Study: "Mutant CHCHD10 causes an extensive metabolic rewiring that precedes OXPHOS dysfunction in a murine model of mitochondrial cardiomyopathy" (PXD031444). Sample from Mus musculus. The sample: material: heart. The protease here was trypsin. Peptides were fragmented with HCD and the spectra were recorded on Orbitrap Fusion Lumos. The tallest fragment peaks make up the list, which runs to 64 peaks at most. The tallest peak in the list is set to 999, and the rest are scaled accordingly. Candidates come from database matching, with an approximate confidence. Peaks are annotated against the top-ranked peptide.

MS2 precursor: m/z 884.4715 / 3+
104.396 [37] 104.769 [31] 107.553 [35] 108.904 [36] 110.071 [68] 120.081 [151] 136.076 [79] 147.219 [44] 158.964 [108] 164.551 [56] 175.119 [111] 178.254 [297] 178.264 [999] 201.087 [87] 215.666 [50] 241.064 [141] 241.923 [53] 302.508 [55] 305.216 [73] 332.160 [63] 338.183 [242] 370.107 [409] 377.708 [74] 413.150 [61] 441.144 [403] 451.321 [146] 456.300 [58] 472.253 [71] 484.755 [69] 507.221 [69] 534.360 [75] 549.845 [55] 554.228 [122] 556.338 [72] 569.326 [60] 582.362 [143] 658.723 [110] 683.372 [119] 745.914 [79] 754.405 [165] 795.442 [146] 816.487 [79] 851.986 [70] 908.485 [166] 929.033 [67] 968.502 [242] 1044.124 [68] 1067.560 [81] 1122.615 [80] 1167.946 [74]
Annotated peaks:
y1 +R: 175.119
y2 +Y: 338.183
y8: 908.485
y10 +TL: 1122.615
b2 +(+304.21)-TY: 569.326
b3 +N: 683.372
b4 +A: 754.405
b6 +VD: 968.502
Imm-Y: 136.076
tag ion: 305.216
First choice: (+304.21)-TYNAVDVEGLYTLGTVVVDYR [very likely, 90%]
Formula: C114[13C]7H188N26[15N]2O38 | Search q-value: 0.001 | Protein match: Clustered mitochondria protein homolog (Cluh, Q5SW19) | Residues: 458-478 | Species: Mus musculus | Order taken from the database: T1-Y2, V5-D6, V7-Y11, T12-L13, G14-D19